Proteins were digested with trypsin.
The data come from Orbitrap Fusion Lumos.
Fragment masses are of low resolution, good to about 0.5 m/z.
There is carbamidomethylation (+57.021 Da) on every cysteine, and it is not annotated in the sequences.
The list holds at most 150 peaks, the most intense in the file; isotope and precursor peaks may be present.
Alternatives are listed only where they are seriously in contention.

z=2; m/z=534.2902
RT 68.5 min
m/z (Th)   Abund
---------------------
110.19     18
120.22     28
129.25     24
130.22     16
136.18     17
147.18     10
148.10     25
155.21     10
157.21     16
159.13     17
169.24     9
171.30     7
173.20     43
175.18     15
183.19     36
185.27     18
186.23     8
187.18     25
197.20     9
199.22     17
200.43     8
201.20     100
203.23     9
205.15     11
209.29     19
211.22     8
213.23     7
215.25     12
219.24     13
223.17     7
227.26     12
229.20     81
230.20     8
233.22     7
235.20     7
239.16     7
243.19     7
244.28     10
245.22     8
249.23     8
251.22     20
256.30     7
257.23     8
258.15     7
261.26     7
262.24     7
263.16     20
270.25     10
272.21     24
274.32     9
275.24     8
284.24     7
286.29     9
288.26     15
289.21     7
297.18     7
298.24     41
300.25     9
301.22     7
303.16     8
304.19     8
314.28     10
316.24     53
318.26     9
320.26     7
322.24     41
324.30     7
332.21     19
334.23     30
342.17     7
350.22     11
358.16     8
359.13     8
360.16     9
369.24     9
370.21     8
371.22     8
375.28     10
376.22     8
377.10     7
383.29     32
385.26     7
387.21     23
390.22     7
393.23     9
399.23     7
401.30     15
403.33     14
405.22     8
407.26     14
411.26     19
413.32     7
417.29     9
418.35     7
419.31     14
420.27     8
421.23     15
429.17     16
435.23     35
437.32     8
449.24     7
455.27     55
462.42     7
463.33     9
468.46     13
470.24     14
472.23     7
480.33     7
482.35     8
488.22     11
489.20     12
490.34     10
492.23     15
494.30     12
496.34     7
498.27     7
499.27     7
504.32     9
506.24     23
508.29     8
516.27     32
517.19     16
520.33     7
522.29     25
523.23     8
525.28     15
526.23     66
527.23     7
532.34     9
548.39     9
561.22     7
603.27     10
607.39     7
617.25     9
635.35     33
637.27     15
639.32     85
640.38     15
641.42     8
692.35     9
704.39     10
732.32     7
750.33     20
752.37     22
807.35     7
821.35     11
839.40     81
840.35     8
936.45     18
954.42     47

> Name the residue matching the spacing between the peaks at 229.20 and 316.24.
The match is serine (S): gap 87.04, residue mass 87.03.

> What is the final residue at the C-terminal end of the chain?
E (glutamate).

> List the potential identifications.
1) LDSLLAHLGE | very high, 99%

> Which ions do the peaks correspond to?
m/z 148.10: y1 +E
m/z 205.15: y2 +G
m/z 318.26: y3 +L
m/z 455.27: y4 +H
m/z 526.23: y5 +A
m/z 639.32: y6 +L
m/z 752.37: y7 +L
m/z 839.40: y8 +S
m/z 954.42: y9 +D
m/z 229.20: b2 +LD
m/z 316.24: b3 +S
m/z 429.17: b4 +L
m/z 750.33: b7 +LAH
m/z 508.29: y5-H2O
m/z 298.24: b3-H2O
m/z 411.26: b4-H2O
m/z 732.32: b7-H2O
m/z 201.20: a2
m/z 288.26: a3
m/z 401.30: a4
m/z 525.28: precursor-H2O++
m/z 110.19: Imm-H
m/z 527.23: y5 M+1
m/z 640.38: y6 M+1
m/z 840.35: y8 M+1